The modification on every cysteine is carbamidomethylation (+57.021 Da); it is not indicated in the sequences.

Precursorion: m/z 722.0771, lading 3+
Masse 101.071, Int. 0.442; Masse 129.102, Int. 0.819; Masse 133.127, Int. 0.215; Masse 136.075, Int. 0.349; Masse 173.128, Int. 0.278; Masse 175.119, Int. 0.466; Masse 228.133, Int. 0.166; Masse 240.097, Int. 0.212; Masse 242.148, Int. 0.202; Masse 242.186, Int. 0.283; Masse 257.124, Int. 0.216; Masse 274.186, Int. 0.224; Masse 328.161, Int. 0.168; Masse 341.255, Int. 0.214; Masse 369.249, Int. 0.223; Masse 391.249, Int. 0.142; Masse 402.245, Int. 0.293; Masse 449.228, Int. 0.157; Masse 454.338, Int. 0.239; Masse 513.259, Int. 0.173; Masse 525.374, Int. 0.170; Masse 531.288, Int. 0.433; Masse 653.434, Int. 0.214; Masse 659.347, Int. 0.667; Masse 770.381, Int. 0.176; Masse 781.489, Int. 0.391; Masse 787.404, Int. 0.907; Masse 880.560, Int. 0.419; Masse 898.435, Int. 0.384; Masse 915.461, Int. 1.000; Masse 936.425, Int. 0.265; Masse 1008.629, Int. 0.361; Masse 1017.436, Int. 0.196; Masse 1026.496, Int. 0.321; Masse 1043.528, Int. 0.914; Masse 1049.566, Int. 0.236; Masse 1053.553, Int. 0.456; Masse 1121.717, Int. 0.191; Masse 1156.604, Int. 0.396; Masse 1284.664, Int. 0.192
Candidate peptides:
1) LKVIAQQVQLQQQQEQVR, very high
Formula: C93H162N30O29 | Calculated mass: 2163.2124 Da | Backbone bonds with an ion: 16 of 17 | Source protein: Transcription factor AP-4 (TFAP4, Q01664) | Protein's organism: Homo sapiens | Precursor neutral mass: 2163.209 Da
Identified fragments:
Masse 101.071, Int. 0.442 "Imm-Q"; Masse 129.102, Int. 0.819 "unassigned"; Masse 133.127, Int. 0.215 "unassigned"; Masse 136.075, Int. 0.349 "unassigned"; Masse 173.128, Int. 0.278 "unassigned"; Masse 175.119, Int. 0.466 "y1"; Masse 228.133, Int. 0.166 "QV internal"; Masse 240.097, Int. 0.212 "unassigned"; Masse 242.148, Int. 0.202 "QL internal"; Masse 242.186, Int. 0.283 "b2"; Masse 257.124, Int. 0.216 "QQ internal"; Masse 274.186, Int. 0.224 "y2"; Masse 328.161, Int. 0.168 "AQQ internal"; Masse 341.255, Int. 0.214 "b3"; Masse 369.249, Int. 0.223 "unassigned"; Masse 391.249, Int. 0.142 "b7^2"; Masse 402.245, Int. 0.293 "y3"; Masse 449.228, Int. 0.157 "y7-H2O^2"; Masse 454.338, Int. 0.239 "b4"; Masse 513.259, Int. 0.173 "y8-H2O^2"; Masse 525.374, Int. 0.170 "b5"; Masse 531.288, Int. 0.433 "y4"; Masse 653.434, Int. 0.214 "b6"; Masse 659.347, Int. 0.667 "y5"; Masse 770.381, Int. 0.176 "y6-NH3"; Masse 781.489, Int. 0.391 "b7"; Masse 787.404, Int. 0.907 "y6"; Masse 880.560, Int. 0.419 "b8"; Masse 898.435, Int. 0.384 "y7-NH3"; Masse 915.461, Int. 1.000 "y7"; Masse 936.425, Int. 0.265 "unassigned"; Masse 1008.629, Int. 0.361 "unassigned"; Masse 1017.436, Int. 0.196 "unassigned"; Masse 1026.496, Int. 0.321 "y8-NH3"; Masse 1043.528, Int. 0.914 "y8"; Masse 1049.566, Int. 0.236 "unassigned"; Masse 1053.553, Int. 0.456 "unassigned"; Masse 1121.717, Int. 0.191 "unassigned"; Masse 1156.604, Int. 0.396 "y9"; Masse 1284.664, Int. 0.192 "y10"

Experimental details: Species sampled: Homo sapiens. Conditions of this sample: extract: whole proteome; method: triplex SILAC (light/medium/heavy), basic reversed-phase fractionation, Q Exactive; silac mix: light lenalidomide 1 uM, medium lenalidomide 10 uM, heavy DMSO; fraction: 11. The digest was prepared with trypsin. Fragmentation method: HCD.